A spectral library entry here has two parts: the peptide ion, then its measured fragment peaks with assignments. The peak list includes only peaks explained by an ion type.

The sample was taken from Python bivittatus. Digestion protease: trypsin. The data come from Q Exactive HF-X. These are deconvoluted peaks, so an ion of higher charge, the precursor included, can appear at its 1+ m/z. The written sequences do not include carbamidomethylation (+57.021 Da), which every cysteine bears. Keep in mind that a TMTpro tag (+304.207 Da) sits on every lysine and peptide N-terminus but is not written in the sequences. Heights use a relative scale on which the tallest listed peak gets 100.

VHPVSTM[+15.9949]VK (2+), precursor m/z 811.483
BEGIN PEAKS
  110.072 : 6 = Imm-H
  305.214 : 21 = whole tag
  376.288 : 34 = a1
  404.283 : 100 = b1
  451.320 : 39 = y1
  513.347 : 34 = a2
  541.342 : 99 = b2
  550.389 : 14 = y2
  633.425 : 11 = y3-CH4SO
  638.394 : 4 = b3
  697.424 : 4 = y3
  709.468 : 13 = a4
  734.473 : 10 = y4-CH4SO
  737.463 : 22 = b4
  798.471 : 6 = y4
  806.486 : 3 = b5-H2O
  821.505 : 29 = y5-CH4SO
  824.495 : 6 = b5
  885.504 : 11 = y5
  920.573 : 10 = y6-CH4SO
  925.548 : 4 = b6
  984.574 : 5 = y6
  1008.579 : 6 = b7-CH4SO
  1017.626 : 84 = y7-CH4SO
  1072.576 : 5 = b7
  1081.625 : 43 = y7
  1107.651 : 8 = b8-CH4SO
  1154.685 : 32 = y8-CH4SO
  1171.646 : 5 = b8
  1200.672 : 15 = y8-H2O
  1218.683 : 18 = y8
END PEAKS
Assignment confidence: 0.99

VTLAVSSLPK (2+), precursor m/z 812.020
BEGIN PEAKS
  305.214 : 28 = whole tag
  376.288 : 13 = a1
  404.283 : 32 = b1
  451.320 : 37 = y1
  505.331 : 17 = b2
  548.373 : 100 = y2
  618.415 : 16 = b3
  661.457 : 7 = y3
  689.452 : 29 = b4
  748.488 : 7 = y4
  788.521 : 22 = b5
  835.521 : 17 = y5
  875.554 : 11 = b6
  934.590 : 9 = y6
  944.574 : 16 = b7-H2O
  962.585 : 10 = b7
  1005.627 : 6 = y7
  1057.659 : 19 = b8-H2O
  1075.671 : 5 = b8
  1219.758 : 5 = y9
  1623.034 : 51 = precursor
END PEAKS
Assignment confidence: 0.99